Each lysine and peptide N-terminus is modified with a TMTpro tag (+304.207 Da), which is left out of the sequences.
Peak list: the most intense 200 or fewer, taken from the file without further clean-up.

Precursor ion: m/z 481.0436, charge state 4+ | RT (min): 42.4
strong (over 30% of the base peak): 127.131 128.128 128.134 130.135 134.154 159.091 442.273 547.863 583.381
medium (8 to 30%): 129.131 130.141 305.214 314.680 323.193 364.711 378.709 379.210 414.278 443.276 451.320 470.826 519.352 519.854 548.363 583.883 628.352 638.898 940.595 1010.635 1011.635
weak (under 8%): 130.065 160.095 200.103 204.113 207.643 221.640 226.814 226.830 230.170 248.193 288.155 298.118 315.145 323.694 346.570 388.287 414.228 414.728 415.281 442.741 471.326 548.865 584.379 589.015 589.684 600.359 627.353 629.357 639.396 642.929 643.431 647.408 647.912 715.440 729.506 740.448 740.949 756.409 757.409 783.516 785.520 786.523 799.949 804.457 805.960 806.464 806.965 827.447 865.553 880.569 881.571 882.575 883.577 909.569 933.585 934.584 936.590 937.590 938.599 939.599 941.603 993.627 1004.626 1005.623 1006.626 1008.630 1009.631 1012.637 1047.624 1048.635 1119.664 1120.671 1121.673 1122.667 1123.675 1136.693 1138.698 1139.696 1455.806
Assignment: HWQAGPGKK
Chance of being right: 99%
Monoisotopic mass: 1920.1515 Da | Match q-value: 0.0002 | Order not shown by the fragments: G7-K8
Peak labels: 127.131 = reporter ion; 128.128 = reporter ion; 128.134 = reporter ion; 129.131 = reporter ion; 130.135 = reporter ion; 130.141 = reporter ion; 134.154 = reporter ion; 159.091 = imm(W); 160.095 = imm(W) iso1; 200.103 = internal QA; 221.640 = b1²⁺; 305.214 = cleaved tag; 314.680 = b2²⁺; 315.145 = internal WQ; 346.570 = y4³⁺; 378.709 = b3²⁺; 379.210 = b3²⁺ iso1; 414.228 = b4²⁺; 414.278 = a1; 414.728 = b4²⁺ iso1; 415.281 = a1 iso1; 442.273 = b1; 442.741 = b5²⁺; 443.276 = b1 iso1; 451.320 = y1; 470.826 = y3²⁺; 471.326 = y3²⁺ iso1; 519.352 = y4²⁺; 519.854 = y4²⁺ iso1; 547.863 = y5²⁺; 548.363 = y5²⁺ iso1; 548.865 = y5²⁺ iso2; 583.381 = y6²⁺; 583.883 = y6²⁺ iso1; 584.379 = y6²⁺ iso2; 600.359 = a2; 628.352 = b2; 629.357 = b2 iso1; 638.898 = y7-NH3²⁺; 639.396 = y7-NH3²⁺ iso1; 647.408 = y7²⁺; 647.912 = y7²⁺ iso1; 740.448 = y8²⁺; 740.949 = y8²⁺ iso1; 756.409 = b3; 757.409 = b3 iso1; 827.447 = b4

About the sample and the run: The peptides come from proteins digested with trypsin. The peptides were measured on Orbitrap Fusion Lumos.